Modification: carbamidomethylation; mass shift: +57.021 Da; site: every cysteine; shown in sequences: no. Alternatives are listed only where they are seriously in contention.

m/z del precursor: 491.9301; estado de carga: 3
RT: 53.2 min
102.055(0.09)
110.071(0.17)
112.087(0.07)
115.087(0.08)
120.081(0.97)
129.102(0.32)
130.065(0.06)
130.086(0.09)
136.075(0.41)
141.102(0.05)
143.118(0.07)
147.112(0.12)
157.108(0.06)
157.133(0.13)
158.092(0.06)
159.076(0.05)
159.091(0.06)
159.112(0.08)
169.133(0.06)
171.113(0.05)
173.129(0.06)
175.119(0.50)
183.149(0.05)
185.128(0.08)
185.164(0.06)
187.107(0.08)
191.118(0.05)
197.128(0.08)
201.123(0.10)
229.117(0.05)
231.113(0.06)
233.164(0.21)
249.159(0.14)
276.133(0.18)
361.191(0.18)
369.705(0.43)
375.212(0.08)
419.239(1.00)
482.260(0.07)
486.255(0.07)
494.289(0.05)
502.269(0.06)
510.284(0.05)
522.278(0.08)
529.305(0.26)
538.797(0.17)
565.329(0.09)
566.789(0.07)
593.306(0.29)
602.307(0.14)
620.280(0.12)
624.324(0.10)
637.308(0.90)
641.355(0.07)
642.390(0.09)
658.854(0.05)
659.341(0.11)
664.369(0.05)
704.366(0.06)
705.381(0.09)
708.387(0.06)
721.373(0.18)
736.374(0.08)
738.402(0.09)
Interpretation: RAFFDVPFYRR (0.99)
PTMs: none | Theoretical neutral mass: 1472.7677 Da | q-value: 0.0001 | Protein: Phenylacetate-coenzyme A ligase (Moth_0513, Q2RL46) | Protein positions: 29-39 | Protein's organism: Moorella thermoacetica | Precursor neutral mass: 1472.768 Da
Peak assignments: 419.239 (y6++), 120.081 (imm. F), 637.308 (b5), 175.119 (y1), 369.705 (y5++), 136.075 (imm. Y), 361.191 (y5-NH3++), 721.373 (y5-NH3), 620.280 (b5-NH3), 659.341 (y10++), 624.324 (y4-NH3), 738.402 (y5), 197.128 (int. VP), 736.374 (b6), 522.278 (b4), 375.212 (b3), 641.355 (y4), 486.255 (p-NH3+++), 112.087 (imm. R-NH3), 169.133 (int. VP-CO), 158.092 (y1-NH3), 157.108 (y1-H2O), 494.289 (y3)

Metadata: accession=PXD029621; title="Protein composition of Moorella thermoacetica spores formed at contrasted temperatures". Source species: Moorella thermoacetica ATCC 39073. Sample conditions: strain: ATCC 39073; material: spores; treatment: sporulation at 55 °C; medium: meat liver agar; extract: total spore protein extract. Cleaved with trypsin. The fragmentation method was HCD, and the measurements were made on Exactive Plus.